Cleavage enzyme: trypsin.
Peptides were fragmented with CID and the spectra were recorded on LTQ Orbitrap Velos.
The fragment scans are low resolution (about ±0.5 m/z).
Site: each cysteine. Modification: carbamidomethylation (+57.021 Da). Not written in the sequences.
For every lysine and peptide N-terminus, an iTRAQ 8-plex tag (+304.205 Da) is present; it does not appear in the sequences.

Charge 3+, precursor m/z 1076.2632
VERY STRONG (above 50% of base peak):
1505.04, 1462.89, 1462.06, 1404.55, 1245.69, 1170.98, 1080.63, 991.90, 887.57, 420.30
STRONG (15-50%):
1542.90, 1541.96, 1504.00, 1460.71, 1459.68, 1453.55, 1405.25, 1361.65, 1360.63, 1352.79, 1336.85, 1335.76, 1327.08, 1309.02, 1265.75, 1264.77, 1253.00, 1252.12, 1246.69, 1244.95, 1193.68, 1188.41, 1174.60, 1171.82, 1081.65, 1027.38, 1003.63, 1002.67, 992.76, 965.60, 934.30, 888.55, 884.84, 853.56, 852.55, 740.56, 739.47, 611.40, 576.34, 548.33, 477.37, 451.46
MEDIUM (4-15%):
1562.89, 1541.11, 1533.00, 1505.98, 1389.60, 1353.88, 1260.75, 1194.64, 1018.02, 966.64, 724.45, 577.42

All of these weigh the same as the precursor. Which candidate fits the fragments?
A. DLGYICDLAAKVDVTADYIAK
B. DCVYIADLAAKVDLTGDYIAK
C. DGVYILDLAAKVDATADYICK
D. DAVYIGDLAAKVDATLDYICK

Choice C, DGVYILDLAAKVDATADYICK.

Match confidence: 99%
Peaks accounted for:
b1: 420.30
y1: 451.46
b2: 477.37
a3: 548.33
b3: 576.34
b3+i: 577.42
y2: 611.40
y3: 724.45
b4: 739.47
b4+i: 740.56
b5: 852.55
b5+i: 853.56
b11^2 or y18^3: 884.84
y4: 887.57
y4+i: 888.55
b12^2: 934.30
b6: 965.60
b6+i: 966.64
b13^2: 991.90
y5: 1002.67
y5+i: 1003.63
y13^2 or b14-18^2: 1018.02
b14^2: 1027.38
b7: 1080.63
b7+i: 1081.65
b17^2: 1170.98
y7: 1174.60
y16^2: 1188.41
b8: 1193.68
b8+i: 1194.64
y17^2: 1244.95
y8: 1245.69
y8+i: 1246.69
b18^2: 1252.12
b9: 1264.77
b9+i: 1265.75
b19^2: 1309.02
b10: 1335.76
b10+i: 1336.85
y9: 1360.63
y9+i: 1361.65
y20^2: 1404.55
y10: 1459.68
y10+i: 1460.71